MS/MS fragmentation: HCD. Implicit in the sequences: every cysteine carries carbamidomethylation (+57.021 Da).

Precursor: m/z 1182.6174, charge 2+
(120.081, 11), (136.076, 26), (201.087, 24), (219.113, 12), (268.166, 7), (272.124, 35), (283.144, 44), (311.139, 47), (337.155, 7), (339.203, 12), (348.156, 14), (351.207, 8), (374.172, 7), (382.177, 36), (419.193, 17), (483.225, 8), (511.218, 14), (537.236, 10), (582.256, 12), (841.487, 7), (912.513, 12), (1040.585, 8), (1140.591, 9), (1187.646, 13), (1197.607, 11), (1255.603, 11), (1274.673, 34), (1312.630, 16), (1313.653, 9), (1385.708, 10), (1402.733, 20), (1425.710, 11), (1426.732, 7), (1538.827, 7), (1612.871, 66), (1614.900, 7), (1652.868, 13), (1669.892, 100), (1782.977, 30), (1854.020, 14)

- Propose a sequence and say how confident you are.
  YFAEALGPLQSFQARPDDLLI, probability 99%

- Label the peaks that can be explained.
  y8 (912.513), y10 (1187.646), y11 (1274.673), y12 (1402.733), y14 (1612.871), y15 (1669.892), y16 (1782.977), y17 (1854.020), b2 (311.139), b3 (382.177), b4 (511.218), b5 (582.256), y12-NH3 (1385.708), y15-NH3 (1652.868), a2 (283.144), a4 (483.225), internal-AE (201.087), internal-FA (219.113), internal-LGP (268.166), internal-AEA (272.124), internal-PLQ (339.203), internal-FAE (348.156), internal-FAEA (419.193), immonium F (120.081), immonium Y (136.076)

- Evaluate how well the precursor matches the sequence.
  The computed m/z is 1182.6154; the error is therefore +1.7 ppm.

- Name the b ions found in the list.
  b2, b3, b4 and b5.